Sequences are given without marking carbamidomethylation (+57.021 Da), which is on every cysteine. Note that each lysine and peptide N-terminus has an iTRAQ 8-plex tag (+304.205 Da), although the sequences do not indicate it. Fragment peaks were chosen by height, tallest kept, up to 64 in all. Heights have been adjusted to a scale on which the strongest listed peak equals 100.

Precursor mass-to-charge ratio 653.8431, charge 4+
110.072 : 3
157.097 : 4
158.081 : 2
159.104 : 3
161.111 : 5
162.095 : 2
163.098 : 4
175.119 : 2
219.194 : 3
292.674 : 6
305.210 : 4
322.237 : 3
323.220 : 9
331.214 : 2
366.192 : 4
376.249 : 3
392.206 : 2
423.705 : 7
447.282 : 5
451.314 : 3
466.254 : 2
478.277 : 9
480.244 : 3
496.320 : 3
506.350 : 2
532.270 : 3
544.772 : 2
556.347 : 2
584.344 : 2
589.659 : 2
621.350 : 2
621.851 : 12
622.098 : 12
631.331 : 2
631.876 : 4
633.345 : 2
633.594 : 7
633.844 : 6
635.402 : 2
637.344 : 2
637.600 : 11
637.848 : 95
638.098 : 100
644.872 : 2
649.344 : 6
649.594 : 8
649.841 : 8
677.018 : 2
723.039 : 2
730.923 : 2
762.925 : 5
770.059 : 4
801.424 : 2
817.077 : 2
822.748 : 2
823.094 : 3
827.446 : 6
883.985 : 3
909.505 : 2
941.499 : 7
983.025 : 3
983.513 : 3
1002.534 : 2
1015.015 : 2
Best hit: AAHM(+15.99)DLEGITM(+15.99)DREVKR - firm
Elemental formula: C95[13C]14H186N32[15N]2O35S2
Theoretical neutral mass: 2611.3672 Da
Precursor error: -9.1 ppm
Explained intensity: 68%
Bonds covered: 9 of 16
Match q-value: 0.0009
Protein: Argininosuccinate synthase (PTTT1_LOCUS7083, A0A8J9SPG7)
Residues: 294-310
Taxon: Phaeodactylum tricornutum
Observed mass: 2611.343 Da
Assigned peaks:
y1	175.119
y5++	496.320
y5+++	331.214
y10++	762.925
y11++	827.446
y12++	883.985
y12+++	589.659
y13++	941.499
y14++	1015.015
y14+++	677.018
b1	376.249
b2	447.282
b3	584.344
b3++	292.674
b4++	366.192
b5++	423.705
b6++	480.244
b7++	544.772
y10-CH4SO++	730.923
y13-CH4SO++	909.505
a3	556.347
parent-CH4SO++++	637.848
parent-H2O++++	649.344
parent-NH3++++	649.594
imm. H	110.072
tag ion	305.210
parent-CH4SO++++ 13C	638.098
parent-NH3++++ 13C	649.841

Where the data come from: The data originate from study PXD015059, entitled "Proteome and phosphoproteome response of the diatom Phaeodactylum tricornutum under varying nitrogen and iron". The sample material stems from Phaeodactylum tricornutum. The sample: material: cells. The digesting enzyme was trypsin. Spectra from LTQ Orbitrap Velos.